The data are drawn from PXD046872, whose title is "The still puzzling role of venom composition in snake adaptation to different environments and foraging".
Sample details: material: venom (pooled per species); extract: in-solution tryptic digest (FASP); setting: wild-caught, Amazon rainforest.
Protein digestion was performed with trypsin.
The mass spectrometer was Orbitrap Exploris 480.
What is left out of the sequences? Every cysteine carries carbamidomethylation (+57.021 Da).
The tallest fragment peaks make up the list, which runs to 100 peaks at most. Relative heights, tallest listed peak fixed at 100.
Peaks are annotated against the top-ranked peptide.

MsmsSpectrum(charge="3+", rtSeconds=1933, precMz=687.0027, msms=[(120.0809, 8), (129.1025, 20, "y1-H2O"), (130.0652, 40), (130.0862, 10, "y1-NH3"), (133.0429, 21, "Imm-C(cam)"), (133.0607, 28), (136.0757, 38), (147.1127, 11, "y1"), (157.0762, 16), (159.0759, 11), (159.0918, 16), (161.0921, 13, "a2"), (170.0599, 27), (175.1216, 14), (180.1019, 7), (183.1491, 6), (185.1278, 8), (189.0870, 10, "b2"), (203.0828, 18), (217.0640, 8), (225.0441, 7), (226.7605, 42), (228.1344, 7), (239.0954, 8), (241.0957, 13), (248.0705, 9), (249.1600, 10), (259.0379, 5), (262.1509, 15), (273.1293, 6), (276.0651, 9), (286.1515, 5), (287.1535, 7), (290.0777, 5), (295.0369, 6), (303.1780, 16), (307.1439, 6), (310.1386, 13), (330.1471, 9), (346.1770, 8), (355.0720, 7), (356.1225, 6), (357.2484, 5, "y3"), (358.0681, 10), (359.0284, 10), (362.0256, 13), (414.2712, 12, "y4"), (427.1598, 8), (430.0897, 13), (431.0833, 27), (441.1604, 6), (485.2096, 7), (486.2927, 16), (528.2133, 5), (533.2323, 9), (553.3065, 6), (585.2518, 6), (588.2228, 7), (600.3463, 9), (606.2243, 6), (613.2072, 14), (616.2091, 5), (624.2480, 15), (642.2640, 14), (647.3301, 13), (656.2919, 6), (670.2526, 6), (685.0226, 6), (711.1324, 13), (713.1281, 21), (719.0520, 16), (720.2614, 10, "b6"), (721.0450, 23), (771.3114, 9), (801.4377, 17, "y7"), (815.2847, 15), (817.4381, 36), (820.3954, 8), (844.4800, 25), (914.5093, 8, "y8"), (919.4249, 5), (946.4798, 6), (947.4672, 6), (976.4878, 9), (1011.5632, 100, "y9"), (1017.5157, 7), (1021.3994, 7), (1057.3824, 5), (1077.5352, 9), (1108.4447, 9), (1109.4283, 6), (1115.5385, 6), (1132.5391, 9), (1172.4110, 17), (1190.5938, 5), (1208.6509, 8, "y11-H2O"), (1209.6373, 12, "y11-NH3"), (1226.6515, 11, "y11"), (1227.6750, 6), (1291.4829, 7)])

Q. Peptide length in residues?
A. It has 18 residues.

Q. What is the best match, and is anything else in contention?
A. TSCENQINTPLNCLGPLK
Assignment confidence: 99%